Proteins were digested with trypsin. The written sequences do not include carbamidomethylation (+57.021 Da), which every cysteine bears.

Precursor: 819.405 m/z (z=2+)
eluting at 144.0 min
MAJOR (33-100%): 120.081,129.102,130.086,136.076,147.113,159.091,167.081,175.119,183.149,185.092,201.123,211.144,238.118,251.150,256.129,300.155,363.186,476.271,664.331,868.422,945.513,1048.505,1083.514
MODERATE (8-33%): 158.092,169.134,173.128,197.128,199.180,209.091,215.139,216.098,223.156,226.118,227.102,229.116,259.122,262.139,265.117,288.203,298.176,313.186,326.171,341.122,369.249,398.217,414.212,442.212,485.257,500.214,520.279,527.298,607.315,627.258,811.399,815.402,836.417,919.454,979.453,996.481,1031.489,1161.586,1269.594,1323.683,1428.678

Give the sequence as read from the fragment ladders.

A neutral mass of 1636.795 Da follows from the precursor at m/z 819.405 with charge 2+.

Beginning at water plus a proton (19.018), read the y ions from the C-terminus:
y1 147.113: +128.095 = K
y2 262.139: +115.026 = D
y3 363.186: +101.047 = T
y4 476.271: +113.085 = L/I
y5 607.315: +131.044 = M
y6 664.331: +57.016 = G
y7 811.399: +147.068 = F
y8 868.422: +57.023 = G
y9 996.481: +128.059 = Q
y10 1083.514: +87.033 = S
y11 1269.594: +186.080 = W
Subtract the last y ion from the whole peptide (MH+): 368.21 = a gap of unknown composition

b series, read from the N-terminus, beginning at a proton (1.007):
b2 211.144: +210.137 = tentatively L/I + P, order unknown
b3 298.176: +87.032 = S
b? 1031.489: +733.313 = a gap of unknown composition

Joining the ladders at b 298.176 and y 1269.594: 71.04 = A

From these steps alone: (210.137 Da)SAWSQGFGMLTDK. L is written for L/I.

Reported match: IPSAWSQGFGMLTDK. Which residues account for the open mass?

210.137: IP, 210.137 by calculation
Total: 1636.792 Da calculated, 1636.795 Da from the precursor.

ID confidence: confident
Ion assignments:
1083.514 y10
120.081 Imm-F
129.102 y1-H2O
868.422 y8
159.091 Imm-W
256.129 int(PSA)
238.118 int(PSA-H2O)
183.149 a2
147.113 y1
363.186 y3
664.331 y6
211.144 b2
130.086 y1-NH3
476.271 y4
1269.594 y11
262.139 y2
979.453 y9-NH3
811.399 y7
607.315 y5
996.481 y9
1031.489 b10
298.176 b3